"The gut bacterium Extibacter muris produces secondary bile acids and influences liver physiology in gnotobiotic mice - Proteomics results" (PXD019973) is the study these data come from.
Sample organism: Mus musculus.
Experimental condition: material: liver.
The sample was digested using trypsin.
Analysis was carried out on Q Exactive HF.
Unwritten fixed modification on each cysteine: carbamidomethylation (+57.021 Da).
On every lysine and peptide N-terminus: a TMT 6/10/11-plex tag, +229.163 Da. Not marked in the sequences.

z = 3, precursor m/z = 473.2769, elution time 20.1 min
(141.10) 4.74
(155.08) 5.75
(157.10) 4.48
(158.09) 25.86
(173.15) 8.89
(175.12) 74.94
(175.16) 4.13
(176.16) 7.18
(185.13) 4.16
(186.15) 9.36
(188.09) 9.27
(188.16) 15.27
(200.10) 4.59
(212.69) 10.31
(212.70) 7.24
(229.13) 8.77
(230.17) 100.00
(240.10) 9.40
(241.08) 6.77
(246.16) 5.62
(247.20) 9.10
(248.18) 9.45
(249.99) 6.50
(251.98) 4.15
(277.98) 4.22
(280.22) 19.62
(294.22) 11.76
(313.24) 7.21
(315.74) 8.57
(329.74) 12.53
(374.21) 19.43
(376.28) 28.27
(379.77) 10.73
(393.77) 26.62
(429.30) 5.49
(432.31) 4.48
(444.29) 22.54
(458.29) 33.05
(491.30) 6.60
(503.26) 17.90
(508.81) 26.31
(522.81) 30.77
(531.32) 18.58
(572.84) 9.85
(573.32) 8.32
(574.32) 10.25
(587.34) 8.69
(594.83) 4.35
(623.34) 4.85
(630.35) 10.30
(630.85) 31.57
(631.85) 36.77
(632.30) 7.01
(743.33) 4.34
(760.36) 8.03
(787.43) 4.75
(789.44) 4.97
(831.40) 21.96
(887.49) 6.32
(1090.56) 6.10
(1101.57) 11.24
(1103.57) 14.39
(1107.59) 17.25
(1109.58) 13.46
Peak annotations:
* 158.09 = y1-NH3
* 175.12 = y1
* 229.13 = y2-NH3
* 230.17 = intact tag
* 246.16 = y2
* 294.22 = b1++
* 329.74 = b2++
* 374.21 = y3
* 393.77 = b3++
* 458.29 = b4++
* 503.26 = y4
* 522.81 = b5++
* 632.30 = y5
* 743.33 = y6-NH3
* 760.36 = y6
* 831.40 = y7
Peptide: KAQEEQAR
Match probability: 99%
Molecular formula: C54[13C]8H106N16[15N]2O19 | Error: -0.1 ppm | Backbone bonds with an ion: 7 of 7 | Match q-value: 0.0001 | From protein: DDRGK domain-containing protein 1 (Ddrgk1, Q80WW9) | Taxon: Mus musculus | Observed mass: 1416.809 Da | Residues the ladder does not order: none